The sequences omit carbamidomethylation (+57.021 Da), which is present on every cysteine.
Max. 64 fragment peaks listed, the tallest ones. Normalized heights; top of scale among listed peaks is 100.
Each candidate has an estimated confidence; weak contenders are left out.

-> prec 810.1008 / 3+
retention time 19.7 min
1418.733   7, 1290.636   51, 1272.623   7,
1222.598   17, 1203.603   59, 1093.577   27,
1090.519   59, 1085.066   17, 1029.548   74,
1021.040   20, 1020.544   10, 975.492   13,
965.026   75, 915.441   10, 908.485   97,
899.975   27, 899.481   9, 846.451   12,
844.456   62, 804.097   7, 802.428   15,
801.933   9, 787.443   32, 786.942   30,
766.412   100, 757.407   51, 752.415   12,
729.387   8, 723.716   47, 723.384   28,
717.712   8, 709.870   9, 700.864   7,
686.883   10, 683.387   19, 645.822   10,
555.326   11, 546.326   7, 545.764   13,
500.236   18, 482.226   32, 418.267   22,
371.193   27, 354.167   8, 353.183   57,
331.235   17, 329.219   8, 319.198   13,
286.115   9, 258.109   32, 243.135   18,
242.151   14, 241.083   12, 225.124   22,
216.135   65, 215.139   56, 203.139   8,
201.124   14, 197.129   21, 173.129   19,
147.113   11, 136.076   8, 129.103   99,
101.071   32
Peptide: ELQELQDSLNAEREKVQVTAK (0.99)
PTMs: none
Mass error: +8.2 ppm
Cleavages seen: 11 of 20
Measured neutral mass: 2427.281 Da
Residues the ladder does not order: E1-L2, S8-L9, N10-V16, T19-A20
Fragment assignments:
1418.733   7 ?, 1290.636   51 ?, 1272.623   7 ?,
1222.598   17 ?, 1203.603   59 ?, 1093.577   27 y19 2+,
1090.519   59 ?, 1085.066   17 y19-NH3 2+, 1029.548   74 y18 2+,
1021.040   20 y18-NH3 2+, 1020.544   10 y18-H2O 2+, 975.492   13 ?,
965.026   75 y17 2+, 915.441   10 ?, 908.485   97 y16 2+,
899.975   27 y16-NH3 2+, 899.481   9 y16-H2O 2+, 846.451   12 ?,
844.456   62 y15 2+, 804.097   7 parent-H2O 3+, 802.428   15 ?,
801.933   9 ?, 787.443   32 y14 2+ isotope, 786.942   30 y14 2+,
766.412   100 ?, 757.407   51 ?, 752.415   12 ?,
729.387   8 y19 3+, 723.716   47 ?, 723.384   28 ?,
717.712   8 ?, 709.870   9 ?, 700.864   7 ?,
686.883   10 y12 2+, 683.387   19 ?, 645.822   10 ?,
555.326   11 ?, 546.326   7 y5, 545.764   13 ?,
500.236   18 b4, 482.226   32 b4-H2O, 418.267   22 y4,
371.193   27 b3, 354.167   8 b3-NH3, 353.183   57 b3-H2O,
331.235   17 ?, 329.219   8 ?, 319.198   13 y3,
286.115   9 ?, 258.109   32 int. QE, 243.135   18 b2,
242.151   14 int. LQ, 241.083   12 ?, 225.124   22 b2-H2O,
216.135   65 ?, 215.139   56 a2, 203.139   8 ?,
201.124   14 y2-NH3, 197.129   21 ?, 173.129   19 ?,
147.113   11 y1, 136.076   8 ?, 129.103   99 y1-H2O,
101.071   32 imm. Q

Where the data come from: Sample origin: Homo sapiens. Conditions of this sample: clinical group: histologically normal; time: fetal; material: ovary; extract: basic reversed-phase peptide fractionation; method: basic reversed-phase fractionation, LTQ Orbitrap Velos; fraction: 06. Enzymatic digestion was performed using trypsin. The technique used to fragment the peptides was HCD.